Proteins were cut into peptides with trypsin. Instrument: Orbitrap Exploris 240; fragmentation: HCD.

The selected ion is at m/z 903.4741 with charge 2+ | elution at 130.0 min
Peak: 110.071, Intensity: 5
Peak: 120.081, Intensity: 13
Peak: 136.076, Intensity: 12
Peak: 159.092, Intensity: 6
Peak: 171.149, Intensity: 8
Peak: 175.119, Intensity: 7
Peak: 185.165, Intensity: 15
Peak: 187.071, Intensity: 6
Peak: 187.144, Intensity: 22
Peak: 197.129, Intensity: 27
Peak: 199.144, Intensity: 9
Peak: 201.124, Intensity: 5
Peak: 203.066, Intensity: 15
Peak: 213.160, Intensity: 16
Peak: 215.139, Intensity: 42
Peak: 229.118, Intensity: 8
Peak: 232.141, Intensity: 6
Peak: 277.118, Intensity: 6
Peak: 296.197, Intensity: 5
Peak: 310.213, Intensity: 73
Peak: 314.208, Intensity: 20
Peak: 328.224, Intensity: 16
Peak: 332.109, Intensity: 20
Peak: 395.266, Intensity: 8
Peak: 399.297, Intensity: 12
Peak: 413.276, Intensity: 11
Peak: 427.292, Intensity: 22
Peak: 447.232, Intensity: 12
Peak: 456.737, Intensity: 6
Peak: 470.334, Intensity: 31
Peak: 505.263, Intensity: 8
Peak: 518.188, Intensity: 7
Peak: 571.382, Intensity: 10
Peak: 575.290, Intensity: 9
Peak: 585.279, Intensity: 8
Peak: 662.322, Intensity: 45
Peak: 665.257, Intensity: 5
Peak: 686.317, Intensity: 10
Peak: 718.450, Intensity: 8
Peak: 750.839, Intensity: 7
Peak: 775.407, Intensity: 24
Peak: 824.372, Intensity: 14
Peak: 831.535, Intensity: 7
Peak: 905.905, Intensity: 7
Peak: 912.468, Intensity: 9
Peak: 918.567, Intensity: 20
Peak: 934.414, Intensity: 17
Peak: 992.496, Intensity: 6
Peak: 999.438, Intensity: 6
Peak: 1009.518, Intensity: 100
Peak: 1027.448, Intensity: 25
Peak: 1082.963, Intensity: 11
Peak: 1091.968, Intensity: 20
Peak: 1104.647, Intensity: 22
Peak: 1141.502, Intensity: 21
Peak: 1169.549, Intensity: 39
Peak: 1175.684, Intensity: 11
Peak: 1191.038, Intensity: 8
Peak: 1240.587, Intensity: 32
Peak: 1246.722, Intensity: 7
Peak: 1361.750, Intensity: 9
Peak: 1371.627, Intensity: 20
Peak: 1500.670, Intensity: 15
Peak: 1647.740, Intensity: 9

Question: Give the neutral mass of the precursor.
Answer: Mass (neutral) 1804.934 Da, computed as (m/z − 1.00728) × 2.

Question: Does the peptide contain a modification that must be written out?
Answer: No reportable modification.

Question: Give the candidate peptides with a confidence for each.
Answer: SDELDAAWSLFTPLLK
P(correct): 99%
Close rivals: none found

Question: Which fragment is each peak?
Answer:
m/z 470.334: y4
m/z 1104.647: y9
m/z 332.109: b3
m/z 918.567: y8
m/z 203.066: b2
m/z 120.081: immonium F
m/z 1175.684: y10
m/z 571.382: y5
m/z 1361.750: y12
m/z 718.450: y6
m/z 1246.722: y11
m/z 831.535: y7
m/z 159.092: immonium W

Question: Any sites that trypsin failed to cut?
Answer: None were missed.

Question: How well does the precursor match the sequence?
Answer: With a calculated m/z of 903.4696, the error comes to +4.9 ppm.